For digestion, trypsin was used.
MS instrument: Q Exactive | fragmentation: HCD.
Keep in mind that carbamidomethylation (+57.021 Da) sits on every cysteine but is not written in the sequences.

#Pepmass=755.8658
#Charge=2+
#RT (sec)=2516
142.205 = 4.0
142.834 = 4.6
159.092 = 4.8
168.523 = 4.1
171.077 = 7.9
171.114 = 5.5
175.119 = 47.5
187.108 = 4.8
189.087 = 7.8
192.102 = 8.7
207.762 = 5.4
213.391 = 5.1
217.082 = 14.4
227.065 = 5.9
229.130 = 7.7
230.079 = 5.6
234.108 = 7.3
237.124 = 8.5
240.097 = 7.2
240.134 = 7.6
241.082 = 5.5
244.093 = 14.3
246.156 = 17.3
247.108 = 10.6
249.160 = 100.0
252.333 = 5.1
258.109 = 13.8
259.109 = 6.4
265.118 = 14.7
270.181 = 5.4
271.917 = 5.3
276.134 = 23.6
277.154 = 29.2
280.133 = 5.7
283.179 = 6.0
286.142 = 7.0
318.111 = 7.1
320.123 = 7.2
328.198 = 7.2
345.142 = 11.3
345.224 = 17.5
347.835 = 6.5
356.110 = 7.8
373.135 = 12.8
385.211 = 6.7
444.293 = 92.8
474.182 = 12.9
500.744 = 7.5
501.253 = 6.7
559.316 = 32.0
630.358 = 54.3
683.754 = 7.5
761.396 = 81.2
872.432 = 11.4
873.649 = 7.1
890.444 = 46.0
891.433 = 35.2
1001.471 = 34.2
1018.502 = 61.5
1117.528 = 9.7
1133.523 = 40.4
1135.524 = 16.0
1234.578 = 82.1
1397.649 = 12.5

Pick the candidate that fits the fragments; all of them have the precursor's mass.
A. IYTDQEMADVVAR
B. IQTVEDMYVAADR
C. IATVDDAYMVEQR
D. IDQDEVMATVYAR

Selected: A, IYTDQEMADVVAR.

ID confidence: 99%
Peak annotations:
249.160	a2
444.293	y4
1234.578	y11
761.396	y7
1018.502	y9
630.358	y6
175.119	y1
890.444	y8
1133.523	y10
1001.471	y9-NH3
559.316	y5
277.154	b2
345.224	y3
246.156	y2
265.118	internal YT
217.082	internal TD
244.093	internal DQ
258.109	internal QE
474.182	internal TDQE
373.135	internal DQE
1397.649	y12
872.432	y8-H2O
345.142	internal TDQ
247.108	internal YT-H2O
237.124	internal YT-CO
189.087	internal TD-CO
229.130	y2-NH3
500.744	y9-H2O^2
328.198	y3-NH3
240.097	internal QE-H2O
318.111	internal MAD
286.142	internal ADV
385.211	internal ADVV
171.114	internal VA
270.181	internal VVA